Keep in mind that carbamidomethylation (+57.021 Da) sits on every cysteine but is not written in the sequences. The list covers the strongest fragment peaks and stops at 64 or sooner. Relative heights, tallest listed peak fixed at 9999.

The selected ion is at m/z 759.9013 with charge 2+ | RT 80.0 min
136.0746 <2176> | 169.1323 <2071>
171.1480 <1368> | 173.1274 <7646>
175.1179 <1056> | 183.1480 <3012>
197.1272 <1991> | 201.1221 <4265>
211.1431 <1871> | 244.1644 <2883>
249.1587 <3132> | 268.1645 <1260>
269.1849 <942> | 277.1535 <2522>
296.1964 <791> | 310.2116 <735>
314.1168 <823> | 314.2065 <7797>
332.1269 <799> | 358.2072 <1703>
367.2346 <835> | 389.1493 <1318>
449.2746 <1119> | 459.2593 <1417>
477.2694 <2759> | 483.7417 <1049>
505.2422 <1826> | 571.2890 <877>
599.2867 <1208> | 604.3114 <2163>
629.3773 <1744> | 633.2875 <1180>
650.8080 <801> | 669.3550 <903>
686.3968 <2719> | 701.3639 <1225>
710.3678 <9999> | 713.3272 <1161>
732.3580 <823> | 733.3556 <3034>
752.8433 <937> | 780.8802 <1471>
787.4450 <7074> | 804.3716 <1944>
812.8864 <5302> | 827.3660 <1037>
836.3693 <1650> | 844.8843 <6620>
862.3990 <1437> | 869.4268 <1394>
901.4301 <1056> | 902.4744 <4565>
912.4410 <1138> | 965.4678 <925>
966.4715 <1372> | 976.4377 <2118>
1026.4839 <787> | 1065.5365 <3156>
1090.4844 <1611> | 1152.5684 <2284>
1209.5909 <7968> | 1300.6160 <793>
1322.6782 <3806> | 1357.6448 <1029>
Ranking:
1. VPLGSYN(deam)TGPPFLR 99%
Mods: deamidation on N7
Calculated monoisotopic mass: 1517.7878 Da
Precursor error: +0.1 ppm
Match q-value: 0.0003
Measured neutral mass: 1517.788 Da
Residues the ladder does not order: P10-L13
Annotation: Y immonium (136.0746); a2 (169.1323); y1 (175.1179); b2 (197.1272); int. PLG (268.1645); b3 (310.2116); b4 (367.2346); y5 (629.3773); int. PLGSYN(deam) (633.2875); y6 (686.3968); y13-H2O 2+ (701.3639); y13 2+ (710.3678); b7 (732.3580); y7 (787.4450); y8 (902.4744); y9 (1065.5365); y10 (1152.5684); y11 (1209.5909); y12 (1322.6782)

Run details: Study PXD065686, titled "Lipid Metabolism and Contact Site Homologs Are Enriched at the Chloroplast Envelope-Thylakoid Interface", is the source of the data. The sample was sourced from Lathyrus oleraceus. Sample details: material: chloroplast membrane fraction; extract: sucrose gradient membrane fraction, in-gel tryptic digest. Cleaved with trypsin. MS used: Orbitrap Eclipse.